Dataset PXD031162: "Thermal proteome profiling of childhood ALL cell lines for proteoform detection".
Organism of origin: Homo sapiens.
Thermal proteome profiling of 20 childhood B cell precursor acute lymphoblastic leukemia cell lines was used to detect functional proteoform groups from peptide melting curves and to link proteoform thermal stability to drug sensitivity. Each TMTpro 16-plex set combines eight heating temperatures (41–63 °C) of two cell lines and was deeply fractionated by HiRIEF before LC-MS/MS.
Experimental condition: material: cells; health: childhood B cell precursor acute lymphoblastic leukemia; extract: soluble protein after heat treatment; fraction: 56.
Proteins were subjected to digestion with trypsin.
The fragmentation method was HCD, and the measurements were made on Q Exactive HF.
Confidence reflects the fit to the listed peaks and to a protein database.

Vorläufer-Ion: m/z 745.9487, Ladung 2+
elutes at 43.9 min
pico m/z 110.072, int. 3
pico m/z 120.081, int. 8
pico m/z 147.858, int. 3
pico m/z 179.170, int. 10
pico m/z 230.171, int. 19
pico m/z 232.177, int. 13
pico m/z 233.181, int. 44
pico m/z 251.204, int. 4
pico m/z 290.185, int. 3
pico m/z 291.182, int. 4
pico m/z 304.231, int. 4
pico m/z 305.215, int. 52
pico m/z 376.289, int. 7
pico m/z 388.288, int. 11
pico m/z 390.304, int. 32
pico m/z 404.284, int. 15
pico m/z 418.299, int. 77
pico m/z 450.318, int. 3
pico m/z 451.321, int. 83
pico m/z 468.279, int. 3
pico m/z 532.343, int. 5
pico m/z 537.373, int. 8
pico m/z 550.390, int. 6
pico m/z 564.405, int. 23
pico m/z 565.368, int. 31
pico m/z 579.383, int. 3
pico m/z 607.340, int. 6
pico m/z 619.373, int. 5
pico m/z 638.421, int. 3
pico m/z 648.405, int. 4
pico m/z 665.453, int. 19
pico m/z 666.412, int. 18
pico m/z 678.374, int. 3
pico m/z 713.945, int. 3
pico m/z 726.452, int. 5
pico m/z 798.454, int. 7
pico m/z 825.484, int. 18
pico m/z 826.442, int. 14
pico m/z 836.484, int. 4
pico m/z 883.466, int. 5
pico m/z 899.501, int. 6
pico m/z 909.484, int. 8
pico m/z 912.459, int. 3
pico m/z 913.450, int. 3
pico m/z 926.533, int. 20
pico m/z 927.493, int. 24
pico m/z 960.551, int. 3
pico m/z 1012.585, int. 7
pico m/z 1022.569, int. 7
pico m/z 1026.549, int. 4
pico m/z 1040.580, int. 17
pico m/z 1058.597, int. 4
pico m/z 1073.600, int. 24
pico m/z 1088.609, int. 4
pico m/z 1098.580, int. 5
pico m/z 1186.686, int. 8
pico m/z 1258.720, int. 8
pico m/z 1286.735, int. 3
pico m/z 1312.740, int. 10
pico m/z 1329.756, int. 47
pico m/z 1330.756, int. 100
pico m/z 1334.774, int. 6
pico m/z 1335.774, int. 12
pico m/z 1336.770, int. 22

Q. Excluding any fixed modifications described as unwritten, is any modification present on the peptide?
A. Yes. What should be reported: a TMTpro tag on the N-terminus, carbamidomethylation on C4 and a TMTpro tag on K7.

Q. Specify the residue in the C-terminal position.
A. K (lysine).

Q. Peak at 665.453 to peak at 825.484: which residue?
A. Observed difference: 160.031. Matching residue: cysteine (C) with carbamidomethylation. Residue mass: 160.031.

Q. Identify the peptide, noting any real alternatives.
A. (+304.21)-LFTC(+57.02)TIK(+304.21), confident

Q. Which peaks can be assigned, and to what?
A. 120.08 is Imm-F | 305.22 is whole tag | 390.30 is a1 | 418.30 is b1 | 451.32 is y1 | 537.37 is a2 | 564.41 is y2 | 565.37 is b2 | 638.42 is a3 | 648.41 is b3-H2O | 665.45 is y3 | 666.41 is b3 | 798.45 is a4 | 825.48 is y4 | 826.44 is b4 | 899.50 is a5 | 909.48 is b5-H2O | 926.53 is y5 | 927.49 is b5 | 1012.59 is a6 | 1022.57 is b6-H2O | 1040.58 is b6 | 1073.60 is y6

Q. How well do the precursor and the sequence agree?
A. The error is +0.3 ppm relative to the theoretical m/z of 745.9485.

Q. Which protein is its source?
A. Cullin-associated NEDD8-dissociated protein 1 (CAND1, Q86VP6), residues 568 to 574.